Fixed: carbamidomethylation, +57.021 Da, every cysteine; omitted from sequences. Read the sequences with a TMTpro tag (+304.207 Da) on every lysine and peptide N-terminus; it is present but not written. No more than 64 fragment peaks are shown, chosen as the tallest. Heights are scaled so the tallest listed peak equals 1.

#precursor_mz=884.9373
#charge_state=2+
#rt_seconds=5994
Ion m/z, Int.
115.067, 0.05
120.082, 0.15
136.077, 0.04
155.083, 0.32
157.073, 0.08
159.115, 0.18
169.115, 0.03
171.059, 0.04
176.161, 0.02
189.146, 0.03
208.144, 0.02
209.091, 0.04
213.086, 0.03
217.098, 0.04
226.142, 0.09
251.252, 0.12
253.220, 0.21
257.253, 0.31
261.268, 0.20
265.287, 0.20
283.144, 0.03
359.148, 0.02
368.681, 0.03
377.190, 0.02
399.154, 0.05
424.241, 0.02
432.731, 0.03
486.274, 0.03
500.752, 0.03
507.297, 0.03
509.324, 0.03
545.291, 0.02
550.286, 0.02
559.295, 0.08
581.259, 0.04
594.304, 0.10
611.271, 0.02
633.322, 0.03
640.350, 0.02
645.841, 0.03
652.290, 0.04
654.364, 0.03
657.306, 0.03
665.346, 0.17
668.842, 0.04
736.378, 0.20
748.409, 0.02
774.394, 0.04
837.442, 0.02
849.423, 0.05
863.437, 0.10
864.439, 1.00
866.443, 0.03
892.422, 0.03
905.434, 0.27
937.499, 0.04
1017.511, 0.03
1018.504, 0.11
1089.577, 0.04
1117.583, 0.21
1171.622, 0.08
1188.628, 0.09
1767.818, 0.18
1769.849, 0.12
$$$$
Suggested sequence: DSSAAQPGVAFSVDN
Confidence in the match: very strong, 99%
Formula: C69[13C]7H118N18[15N]2O28; Monoisotopic mass: 1767.8600 Da; Mass error: +0.0 ppm; Explained intensity: 46%; Bond coverage: 7 of 14; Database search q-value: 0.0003; Protein: Leucine-rich repeat protein SHOC-2 (Shoc2, G3I6S5); Measured neutral mass: 1767.860 Da; Peptide ends: one end was not made by the enzyme
Peak identities:
864.439	b6
155.083	int PG
905.434	y9
1117.583	b9
736.378	b5
665.346	b4
120.082	imm F
1018.504	b8
594.304	b3
1188.628	b10
652.290	y6
581.259	y5

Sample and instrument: The analysed material came from Cricetulus griseus. Recorded for this sample: run type: fraction series; strain: CHO-K1 GS; material: cells; extract: tryptic peptides, high pH reversed-phase fraction; fraction: fraction 1. Proteins were proteolysed with trypsin. Instrument for these spectra: timsTOF Pro.